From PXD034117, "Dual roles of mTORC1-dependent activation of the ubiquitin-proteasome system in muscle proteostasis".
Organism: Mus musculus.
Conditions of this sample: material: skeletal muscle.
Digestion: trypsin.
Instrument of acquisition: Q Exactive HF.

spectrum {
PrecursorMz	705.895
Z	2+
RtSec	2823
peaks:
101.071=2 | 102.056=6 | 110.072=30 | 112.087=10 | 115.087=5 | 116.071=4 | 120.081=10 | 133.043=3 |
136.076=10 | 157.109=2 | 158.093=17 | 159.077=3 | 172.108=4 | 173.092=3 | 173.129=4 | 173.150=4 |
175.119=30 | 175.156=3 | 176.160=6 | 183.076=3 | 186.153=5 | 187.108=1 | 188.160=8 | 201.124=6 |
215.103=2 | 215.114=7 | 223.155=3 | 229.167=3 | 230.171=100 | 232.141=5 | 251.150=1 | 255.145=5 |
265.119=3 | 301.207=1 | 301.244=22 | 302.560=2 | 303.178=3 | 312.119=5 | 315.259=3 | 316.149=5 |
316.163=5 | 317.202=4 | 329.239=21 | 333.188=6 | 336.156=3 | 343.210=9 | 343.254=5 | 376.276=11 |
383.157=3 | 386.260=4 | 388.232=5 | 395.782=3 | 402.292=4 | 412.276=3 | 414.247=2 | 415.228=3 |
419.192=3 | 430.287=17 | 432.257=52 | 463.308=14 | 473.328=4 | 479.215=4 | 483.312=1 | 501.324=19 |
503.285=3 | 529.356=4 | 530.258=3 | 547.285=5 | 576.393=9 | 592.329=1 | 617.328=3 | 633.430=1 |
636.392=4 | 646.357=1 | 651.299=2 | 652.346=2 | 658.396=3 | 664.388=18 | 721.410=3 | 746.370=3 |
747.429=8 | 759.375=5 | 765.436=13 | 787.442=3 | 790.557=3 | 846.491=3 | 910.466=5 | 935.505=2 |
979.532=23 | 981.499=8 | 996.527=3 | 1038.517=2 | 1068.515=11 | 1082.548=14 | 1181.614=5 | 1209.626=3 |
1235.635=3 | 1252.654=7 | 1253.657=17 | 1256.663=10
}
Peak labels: y1 +R = 175.119, y2 +G = 232.141, y3 +T = 333.188, y4 +V = 432.257, y5 +D = 547.285, y6 +V = 646.357, y8 +YT = 910.466, y9 +A = 981.499, y10 +T = 1082.548, b1 +(tmt)-V = 329.239, b2 +T = 430.287, b3 +A = 501.324, b4 +Y = 664.388, b5 +T = 765.436, b7 +VD = 979.532, y1-H2O = 157.109, y1-NH3 = 158.093, y2-NH3 = 215.114, y3-NH3 = 316.163, y4-H2O = 414.247, y4-NH3 = 415.228, y5-NH3 = 530.258, b2-H2O = 412.276, b3-H2O = 483.312, b5-H2O = 747.429, b6-H2O = 846.491, a1 = 301.244, a2 = 402.292, a3 = 473.328, a4 = 636.392, TG internal = 159.077, TA internal = 173.092, TV-CO internal = 173.129, VD-CO internal = 187.108, TV internal = 201.124, VD internal = 215.103, YT internal = 265.119, TVD internal = 316.149, TAY internal = 336.156, YTVD internal = 479.215, immonium R-NH3 = 112.087, immonium Y = 136.076, tag ion = 230.171
Likeliest peptide: (tmt)-VTAYTVDVTGR
Assignment confidence: 99%
PTMs: a TMT 6/10/11-plex tag on the N-terminus
Formula: C59[13C]4H104N15[15N]O20
Explained intensity: 62%
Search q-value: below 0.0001
Organism: Mus musculus
Observed mass: 1409.775 Da
Residues whose order the peaks leave open: none
Likely interfering peptide: (tmt)-SLVEESQLPDGK(tmt)K(tmt) (3+, m/z 706.42): y1 = 376.276, b3 = 529.356, b4 = 658.396, b5 = 787.442, y3 = 790.557